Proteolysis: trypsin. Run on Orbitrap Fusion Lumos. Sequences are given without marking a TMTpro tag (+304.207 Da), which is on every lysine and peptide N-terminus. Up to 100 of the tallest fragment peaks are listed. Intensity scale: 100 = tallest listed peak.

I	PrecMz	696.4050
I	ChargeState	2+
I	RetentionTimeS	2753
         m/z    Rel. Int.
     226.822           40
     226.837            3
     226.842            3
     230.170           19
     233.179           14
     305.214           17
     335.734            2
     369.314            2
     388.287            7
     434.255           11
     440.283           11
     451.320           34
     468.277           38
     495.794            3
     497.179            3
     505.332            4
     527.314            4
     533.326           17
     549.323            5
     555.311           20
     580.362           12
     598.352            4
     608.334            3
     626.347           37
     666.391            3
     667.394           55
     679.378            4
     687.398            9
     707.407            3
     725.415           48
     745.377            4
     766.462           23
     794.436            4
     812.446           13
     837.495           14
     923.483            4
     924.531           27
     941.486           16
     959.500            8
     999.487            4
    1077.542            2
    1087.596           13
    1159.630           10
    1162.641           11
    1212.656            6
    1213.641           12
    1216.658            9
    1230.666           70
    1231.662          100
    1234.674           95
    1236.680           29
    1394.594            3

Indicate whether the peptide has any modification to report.
The answer is no.

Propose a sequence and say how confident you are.
YSAVSEK, 0.99

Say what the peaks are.
451.320 is y1 +K, 580.362 is y2 +E, 667.394 is y3 +S, 766.462 is y4 +V, 837.495 is y5 +A, 924.531 is y6 +S, 468.277 is b1 +Y, 555.311 is b2 +S, 626.347 is b3 +A, 725.415 is b4 +V, 812.446 is b5 +S, 941.486 is b6 +E, 608.334 is b3-H2O, 707.407 is b4-H2O, 794.436 is b5-H2O, 923.483 is b6-H2O, 440.283 is a1, 527.314 is a2, 598.352 is a3, 687.398 is p-H2O²⁺, 305.214 is tag ion